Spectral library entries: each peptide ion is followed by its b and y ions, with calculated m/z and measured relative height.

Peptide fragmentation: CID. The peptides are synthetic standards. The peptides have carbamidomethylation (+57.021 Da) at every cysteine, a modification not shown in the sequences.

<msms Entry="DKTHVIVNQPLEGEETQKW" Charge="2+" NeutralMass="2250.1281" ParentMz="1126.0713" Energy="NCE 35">
<mz_array>333.192 461.251 482.236 518.283 562.298 581.304 608.796 672.825 687.872 691.341 694.388 780.904 793.457 820.384 845.426 877.405 885.457 895.950 907.500 953.987 959.979 1004.510 1006.448 1024.026 1035.558 1068.558 1132.611 1216.584 1245.695 1344.643 1374.738 1431.759 1458.686 1557.754 1560.802 1670.838 1689.844 1769.907 1790.892 1906.966 1918.950</mz_array>
<intensity_array>0.040 0.020 0.070 0.010 0.110 0.270 0.010 0.020 0.030 0.150 0.350 0.020 0.450 0.050 0.030 0.520 0.060 0.080 0.240 0.290 0.310 0.230 0.250 0.970 0.860 1.000 0.030 0.990 0.160 0.080 0.490 0.050 0.530 0.510 0.150 0.490 0.150 0.120 0.070 0.020 0.100</intensity_array>
<label>"y_2" "y_3" "b_4" "b_9++" "y_4" "b_5" "y_10++" "y_11++" "b_12++" "y_5" "b_6" "b_14++" "b_7" "y_6" "b_15++" "y_7" "y_15++" "b_16++" "b_8" "y_16++" "b_17++" "y_17++" "y_8" "b_18++" "b_9" "y_18++" "b_10" "y_10" "b_11" "y_11" "b_12" "b_13" "y_12" "y_13" "b_14" "y_14" "b_15" "y_15" "b_16" "y_16" "b_17"</label>
</msms>

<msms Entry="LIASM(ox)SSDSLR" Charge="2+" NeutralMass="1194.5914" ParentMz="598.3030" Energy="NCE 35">
<mz_array>175.119 227.175 288.203 298.213 375.235 385.245 406.184 449.700 485.219 490.262 532.280 541.761 577.294 619.312 664.326 706.344 811.361 821.371 898.393 908.403 969.431 1021.487</mz_array>
<intensity_array>0.010 0.200 0.030 0.080 0.090 0.030 0.060 0.060 0.340 0.070 0.080 0.090 0.110 0.020 0.310 0.020 0.130 0.050 0.360 0.020 1.000 0.030</intensity_array>
<label>"y_1" "b_2" "y_2" "b_3" "y_3" "b_4" "y_7++" "y_8++" "y_9++" "y_4" "b_5" "y_10++" "y_5" "b_6" "y_6" "b_7" "y_7" "b_8" "y_8" "b_9" "y_9" "b_10"</label>
</msms>

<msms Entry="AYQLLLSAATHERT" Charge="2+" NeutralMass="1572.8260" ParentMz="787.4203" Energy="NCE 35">
<mz_array>276.167 363.166 405.209 476.250 542.268 549.799 585.319 589.334 606.341 643.316 649.841 670.370 702.419 714.353 727.891 751.902 860.488 872.422 931.525 985.506 1032.572 1098.590 1169.631 1211.674 1298.674</mz_array>
<intensity_array>0.055 0.164 0.091 0.182 0.236 0.036 0.018 0.255 0.073 0.382 0.036 0.200 0.218 0.455 0.473 0.055 0.036 1.000 0.073 0.764 0.055 0.327 0.055 0.127 0.091</intensity_array>
<label>"y_2" "b_3" "y_3" "b_4" "y_4" "y_10++" "b_11++" "b_5" "y_11++" "y_5" "b_12++" "y_12++" "b_6" "y_6" "b_13++" "y_13++" "b_8" "y_8" "b_9" "y_9" "b_10" "y_10" "b_11" "y_11" "b_12"</label>
</msms>

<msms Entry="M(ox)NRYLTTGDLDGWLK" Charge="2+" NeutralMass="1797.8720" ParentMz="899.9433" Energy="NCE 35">
<mz_array>260.197 418.187 423.721 446.276 448.718 452.232 477.229 502.756 503.298 534.743 553.280 581.250 591.285 609.822 618.325 648.798 677.309 691.354 694.334 731.409 769.404 770.348 795.382 826.891 846.436 903.457 953.451 1004.505 1068.478 1105.552 1181.562 1218.636 1296.589 1353.610 1381.700 1539.690 1652.774</mz_array>
<intensity_array>0.060 0.050 0.020 0.060 0.010 0.020 0.010 0.050 0.990 0.050 0.050 0.070 0.030 0.010 0.120 0.040 0.110 0.020 0.220 0.860 0.090 0.180 0.200 0.200 0.240 0.020 0.050 0.400 0.740 0.140 0.100 0.060 1.000 0.260 0.090 0.230 0.170</intensity_array>
<label>"y_2" "b_3" "y_7++" "y_3" "b_7++" "y_8++" "b_8++" "y_9++" "y_4" "b_9++" "y_10++" "b_4" "b_10++" "y_11++" "y_5" "b_11++" "b_12++" "y_12++" "b_5" "y_6" "y_13++" "b_13++" "b_6" "b_14++" "y_7" "y_8" "b_8" "y_9" "b_9" "y_10" "b_10" "y_11" "b_11" "b_12" "y_12" "b_13" "b_14"</label>
</msms>

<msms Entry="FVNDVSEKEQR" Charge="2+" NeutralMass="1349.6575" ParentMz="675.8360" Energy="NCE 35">
<mz_array>247.144 303.178 361.187 432.220 438.233 460.230 476.214 495.746 552.768 560.315 575.282 602.302 662.314 689.358 776.390 791.357 875.458 919.452 990.485 1048.495 1104.528 1176.553</mz_array>
<intensity_array>0.110 0.420 0.050 0.210 0.120 0.010 0.270 0.070 1.000 0.320 0.120 0.230 0.040 0.170 1.000 0.030 0.370 0.030 0.230 0.270 0.360 0.050</intensity_array>
<label>"b_2" "y_2" "b_3" "y_3" "y_7++" "b_8++" "b_4" "y_8++" "y_9++" "y_4" "b_5" "y_10++" "b_6" "y_5" "y_6" "b_7" "y_7" "b_8" "y_8" "b_9" "y_9" "b_10"</label>
</msms>

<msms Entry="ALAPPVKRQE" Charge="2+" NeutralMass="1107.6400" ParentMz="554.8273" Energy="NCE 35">
<mz_array>185.128 256.166 330.195 353.218 378.722 427.248 432.220 462.767 481.301 519.309 560.315 659.383 756.436 833.536 853.489 924.526</mz_array>
<intensity_array>0.030 0.020 0.010 0.020 0.100 1.000 0.030 0.280 0.050 0.040 0.010 0.020 0.140 0.010 0.140 0.030</intensity_array>
<label>"b_2" "b_3" "y_5++" "b_4" "y_6++" "y_7++" "y_3" "y_8++" "b_9++" "y_9++" "y_4" "y_5" "y_6" "b_8" "y_7" "y_8"</label>
</msms>

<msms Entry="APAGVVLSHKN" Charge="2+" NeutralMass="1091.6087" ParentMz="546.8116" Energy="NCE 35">
<mz_array>169.097 240.134 261.156 297.156 396.224 398.215 416.737 427.248 462.767 480.785 485.247 495.293 511.293 598.331 608.377 695.409 697.399 796.468 832.468 853.489 924.526 960.562</mz_array>
<intensity_array>0.040 0.020 0.090 0.070 0.210 0.070 0.050 0.050 0.100 1.000 0.200 0.140 0.490 0.160 0.090 0.060 0.320 0.050 0.130 0.140 0.120 0.100</intensity_array>
<label>"b_2" "b_3" "y_2" "b_4" "b_5" "y_3" "b_9++" "y_8++" "y_9++" "b_10++" "y_4" "b_6" "y_10++" "y_5" "b_7" "b_8" "y_6" "y_7" "b_9" "y_8" "y_9" "b_10"</label>
</msms>

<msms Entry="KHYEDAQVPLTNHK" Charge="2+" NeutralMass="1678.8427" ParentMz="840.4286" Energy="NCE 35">
<mz_array>266.161 284.172 398.215 429.224 499.262 558.267 612.346 673.294 707.852 709.399 744.331 767.376 776.381 808.468 872.390 936.526 971.458 1007.563 1122.590 1181.595 1251.633 1282.643 1396.686 1414.696</mz_array>
<intensity_array>0.040 0.010 0.010 0.020 0.030 0.030 0.010 0.140 0.050 0.560 0.060 0.320 1.000 0.090 0.070 0.030 0.460 0.170 0.080 0.050 0.080 0.020 0.040 0.150</intensity_array>
<label>"b_2" "y_2" "y_3" "b_3" "y_4" "b_4" "y_5" "b_5" "y_12++" "y_6" "b_6" "b_13++" "y_13++" "y_7" "b_7" "y_8" "b_8" "y_9" "y_10" "b_10" "y_11" "b_11" "b_12" "y_12"</label>
</msms>

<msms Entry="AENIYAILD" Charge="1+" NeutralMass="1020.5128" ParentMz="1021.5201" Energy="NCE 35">
<mz_array>315.130 428.214 431.250 591.277 594.313 662.314 775.398 888.483</mz_array>
<intensity_array>0.010 0.060 0.010 0.080 0.080 0.250 0.990 1.000</intensity_array>
<label>"b_3" "b_4" "y_4" "b_5" "y_5" "b_6" "b_7" "b_8"</label>
</msms>

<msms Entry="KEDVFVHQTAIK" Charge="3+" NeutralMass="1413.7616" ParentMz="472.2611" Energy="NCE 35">
<mz_array>147.113 166.121 187.090 258.145 260.197 331.234 349.203 359.692 373.172 398.737 428.222 432.282 492.251 521.806 542.775 560.340 578.293 579.319 619.309 634.835 643.841 697.399 718.377 796.468 855.436 943.536</mz_array>
<intensity_array>0.060 0.010 0.020 0.040 0.030 0.050 0.320 0.030 0.090 0.110 0.250 0.110 0.060 0.290 0.120 0.330 0.230 0.260 0.090 0.310 1.000 0.220 0.120 0.080 0.020 0.020</intensity_array>
<label>"y_1" "y_3++" "b_3++" "b_2" "y_2" "y_3" "y_6++" "b_6++" "b_3" "y_7++" "b_7++" "y_4" "b_8++" "y_9++" "b_9++" "y_5" "b_10++" "y_10++" "b_5" "b_11++" "y_11++" "y_6" "b_6" "y_7" "b_7" "y_8"</label>
</msms>

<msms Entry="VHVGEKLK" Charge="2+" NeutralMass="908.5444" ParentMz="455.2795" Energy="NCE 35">
<mz_array>147.113 237.135 259.171 260.197 261.637 287.682 325.685 336.203 337.216 388.292 393.224 405.745 517.334 522.267 574.356 650.362 673.424 763.446</mz_array>
<intensity_array>0.083 0.729 0.021 0.125 0.042 0.042 0.021 0.479 0.125 0.125 0.083 0.583 0.104 0.167 0.625 0.083 1.000 0.146</intensity_array>
<label>"y_1" "b_2" "y_4++" "y_2" "b_5++" "y_5++" "b_6++" "b_3" "y_6++" "y_3" "b_4" "y_7++" "y_4" "b_5" "y_5" "b_6" "y_6" "b_7"</label>
</msms>